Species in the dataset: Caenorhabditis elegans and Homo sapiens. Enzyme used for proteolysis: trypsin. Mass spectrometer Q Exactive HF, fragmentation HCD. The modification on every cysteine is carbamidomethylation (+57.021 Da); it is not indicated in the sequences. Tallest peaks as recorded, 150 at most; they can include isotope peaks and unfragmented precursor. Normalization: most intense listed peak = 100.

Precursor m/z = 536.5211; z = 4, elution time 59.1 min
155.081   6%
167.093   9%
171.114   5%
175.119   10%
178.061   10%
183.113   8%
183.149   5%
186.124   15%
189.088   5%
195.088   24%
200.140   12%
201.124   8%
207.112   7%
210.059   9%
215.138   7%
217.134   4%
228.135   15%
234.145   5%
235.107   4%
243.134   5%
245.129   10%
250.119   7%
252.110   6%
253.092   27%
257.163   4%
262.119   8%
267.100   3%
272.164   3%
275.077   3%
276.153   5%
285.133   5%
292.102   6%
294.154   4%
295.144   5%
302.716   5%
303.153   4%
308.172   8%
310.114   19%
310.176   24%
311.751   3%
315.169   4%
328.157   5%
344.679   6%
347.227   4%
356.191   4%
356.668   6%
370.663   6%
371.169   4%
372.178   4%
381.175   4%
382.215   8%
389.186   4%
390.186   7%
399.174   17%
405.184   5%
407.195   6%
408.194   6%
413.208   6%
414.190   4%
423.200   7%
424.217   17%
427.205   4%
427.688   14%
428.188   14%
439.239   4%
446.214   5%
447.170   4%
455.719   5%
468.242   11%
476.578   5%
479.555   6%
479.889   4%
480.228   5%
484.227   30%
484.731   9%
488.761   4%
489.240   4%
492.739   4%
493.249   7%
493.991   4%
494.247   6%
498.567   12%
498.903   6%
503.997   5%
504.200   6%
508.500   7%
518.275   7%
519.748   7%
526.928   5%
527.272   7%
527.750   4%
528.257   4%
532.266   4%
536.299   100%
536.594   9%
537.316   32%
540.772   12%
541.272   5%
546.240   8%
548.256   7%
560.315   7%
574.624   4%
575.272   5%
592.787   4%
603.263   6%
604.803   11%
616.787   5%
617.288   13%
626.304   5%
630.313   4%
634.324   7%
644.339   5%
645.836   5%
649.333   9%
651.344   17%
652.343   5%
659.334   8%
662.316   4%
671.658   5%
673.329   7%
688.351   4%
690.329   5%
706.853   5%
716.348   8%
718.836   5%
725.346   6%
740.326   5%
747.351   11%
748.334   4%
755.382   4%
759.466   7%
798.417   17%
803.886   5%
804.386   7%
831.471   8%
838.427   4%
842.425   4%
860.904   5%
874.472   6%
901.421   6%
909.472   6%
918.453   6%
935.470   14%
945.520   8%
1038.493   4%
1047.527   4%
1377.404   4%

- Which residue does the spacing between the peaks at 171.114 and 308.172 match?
  The observed gap, 137.058, agrees with the residue mass of histidine (H), 137.059.

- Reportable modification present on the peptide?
  No modifications to list.

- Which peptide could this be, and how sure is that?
  IGHDHGVHNLQHFNINYK, very high, 99%

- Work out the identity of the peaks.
  171.114 b2 | 308.172 b3 | 310.114 int(GHD) | 310.176 y2 | 356.191 int(NLQ) | 405.184 b4-H2O | 407.195 y3-NH3 | 423.200 b4 | 424.217 y3 | 427.205 b8^2 | 468.242 y7^2 | 476.578 y11^3 | 484.227 b9^2 | 484.731 b9^2 M+1 | 493.249 int(HNLQ) | 493.991 y16^4 | 532.266 y8^2 | 540.772 b10^2 | 541.272 b10^2 M+1 | 604.803 b11^2 | 617.288 b6 | 634.324 y5-NH3 | 645.836 y10^2 | 651.344 y5 | 652.343 y5 M+1 | 673.329 b12^2 | 688.351 a7 | 716.348 b7 | 755.382 y12-NH3^2 | 798.417 y6 | 803.886 b14^2 | 804.386 b14^2 M+1 | 918.453 y15^2 | 935.470 y7